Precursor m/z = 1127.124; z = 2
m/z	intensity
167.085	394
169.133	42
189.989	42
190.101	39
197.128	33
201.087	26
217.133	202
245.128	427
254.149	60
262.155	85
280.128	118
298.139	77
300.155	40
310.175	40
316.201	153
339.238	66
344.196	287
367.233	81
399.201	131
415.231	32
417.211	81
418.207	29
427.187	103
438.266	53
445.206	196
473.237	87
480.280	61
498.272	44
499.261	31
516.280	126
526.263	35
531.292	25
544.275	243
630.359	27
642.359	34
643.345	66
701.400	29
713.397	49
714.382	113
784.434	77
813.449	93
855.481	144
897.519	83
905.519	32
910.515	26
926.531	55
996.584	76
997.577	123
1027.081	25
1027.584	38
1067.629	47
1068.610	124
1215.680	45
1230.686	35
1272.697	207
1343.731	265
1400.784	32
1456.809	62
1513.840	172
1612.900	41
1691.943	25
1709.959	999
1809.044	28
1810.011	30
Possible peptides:
- EAPFVPVGIAGFAAIVAYGLYK (prob. 90%)
Mods: none
Molecular formula: C111H165N23O27
Monoisotopic mass: 2252.2245 Da
Cleavages seen: 18 of 21
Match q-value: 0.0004
From protein: HIG1 domain family member 1A, mitochondrial (HIGD1A, Q9Y241)
Fragment assignments: 169.13 [internal VP-CO], 197.13 [internal VP], 201.09 [b2], 217.13 [internal PF-CO], 245.13 [internal PF], 254.15 [internal PVG], 280.13 [b3-H2O], 298.14 [b3], 310.18 [y2], 344.20 [internal PFV], 367.23 [internal PVGI], 415.23 [internal APFV], 417.21 [a4], 445.21 [b4], 480.28 [y4], 516.28 [a5], 526.26 [b5-H2O], 544.28 [b5], 643.35 [y5], 714.38 [y6], 813.45 [y7], 855.48 [y17++], 926.53 [y8], 997.58 [y9], 1027.08 [y20++], 1027.58 [y20++ isotope], 1068.61 [y10], 1215.68 [y11], 1272.70 [y12], 1343.73 [y13], 1456.81 [y14], 1513.84 [y15], 1612.90 [y16], 1709.96 [y17], 1809.04 [y18]

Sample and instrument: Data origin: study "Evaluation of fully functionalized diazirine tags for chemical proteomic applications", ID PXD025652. The sample derives from Homo sapiens. Click to biotin-azide, streptavidin enrichment, on-bead trypsin digestion, TMT10 labeling, high-pH fractionation, nanoLC on Orbitrap Fusion Lumos with MS3 quantification. Enzyme: trypsin. For these measurements the instrument was Orbitrap Fusion Lumos and fragmentation was done by HCD.